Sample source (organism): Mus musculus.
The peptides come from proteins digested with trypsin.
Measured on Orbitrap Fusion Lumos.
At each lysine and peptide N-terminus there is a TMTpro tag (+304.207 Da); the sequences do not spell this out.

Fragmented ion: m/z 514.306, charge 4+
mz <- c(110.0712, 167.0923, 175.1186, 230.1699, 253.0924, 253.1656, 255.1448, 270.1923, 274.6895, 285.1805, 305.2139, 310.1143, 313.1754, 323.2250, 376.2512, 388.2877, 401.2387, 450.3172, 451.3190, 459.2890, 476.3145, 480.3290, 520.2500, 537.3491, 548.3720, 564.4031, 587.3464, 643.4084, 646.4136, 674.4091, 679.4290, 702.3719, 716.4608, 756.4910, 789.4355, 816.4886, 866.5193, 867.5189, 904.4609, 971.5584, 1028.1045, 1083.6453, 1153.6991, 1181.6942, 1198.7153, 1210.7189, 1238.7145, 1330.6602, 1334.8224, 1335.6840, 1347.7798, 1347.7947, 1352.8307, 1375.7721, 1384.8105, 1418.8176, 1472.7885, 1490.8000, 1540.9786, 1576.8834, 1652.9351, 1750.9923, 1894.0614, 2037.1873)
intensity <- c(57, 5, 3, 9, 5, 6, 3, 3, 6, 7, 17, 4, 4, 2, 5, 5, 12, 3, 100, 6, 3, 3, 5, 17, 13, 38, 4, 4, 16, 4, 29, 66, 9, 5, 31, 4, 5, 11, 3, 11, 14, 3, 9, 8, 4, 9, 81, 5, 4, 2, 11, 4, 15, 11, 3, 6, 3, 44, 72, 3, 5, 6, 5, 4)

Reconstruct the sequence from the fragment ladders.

Neutral precursor mass: 2053.195 Da, from m/z 514.306 at charge 4+.

From the C-terminus, the y series, with water plus one proton (19.018) as its origin:
y1 451.3190: +432.3012 = K(+304.21)
y2 564.4031: +113.0841 = L/I
y3 679.4290: +115.0259 = D
y4 816.4886: +137.0596 = H
y ion 1083.6453: +267.1567 = residues not identified by this step
y ion 1352.8307: +269.1854 = perhaps L/I + R (order unknown)
y ion 1652.9351: +300.1044 = perhaps H + Y, or N + W (order unknown)
Final y -> MH+: 401.27 = P with the terminal +304.21

Reading from the N-terminal end, the b series starts at a proton (1.007):
b2 459.2890: +458.2817 = perhaps G + P, after taking off the terminal +304.21 (order unknown)
b3 587.3464: +128.0574 = Q
b4 702.3719: +115.0255 = D
b6 971.5584: +269.1865 = perhaps L/I + R (order unknown)
b8 1181.6942: +210.1358 = perhaps L/I + P (order unknown)
b9 1238.7145: +57.0203 = G
b10 1375.7721: +137.0576 = H
b11 1490.8000: +115.0279 = D
Remaining mass between the last b ion and MH+ - H2O: 545.39 = perhaps K(+304.21) + L/I (order unknown)

The complement of y 1652.9351 lies 57.01 from b 459.2890: G

Result: PGQD[gap 269.1865][gap 210.1358]GHDLK, incomplete where a mass is shown. Each L may be isoleucine.

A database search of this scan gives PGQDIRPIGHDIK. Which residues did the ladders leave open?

IR accounts for the 269.1865 gap (calc. 269.185).
PI accounts for the 210.1358 gap (calc. 210.137).
Whole peptide: calculated 2053.193 Da, measured 2053.195.

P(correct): 99%
Peak identities: y1 451.3190; b9 1238.7145; b4 702.3719; immonium H 110.0712; b11 1490.8000; y2 564.4031; y3 679.4290; tag ion 305.2139; y9 1352.8307; b10 1375.7721; a10 1347.7798; b6 971.5584; a9 1210.7189; a8 1153.6991; b8 1181.6942; b2 459.2890; internal-PIGHD 520.2500; y12 1652.9351; internal-HD 253.0924; b3 587.3464; internal-GHD 310.1143; y4 816.4886; y9-H2O 1334.8224; y7 1083.6453; internal-IRPI 480.3290; b11-H2O 1472.7885; internal-IR 270.1923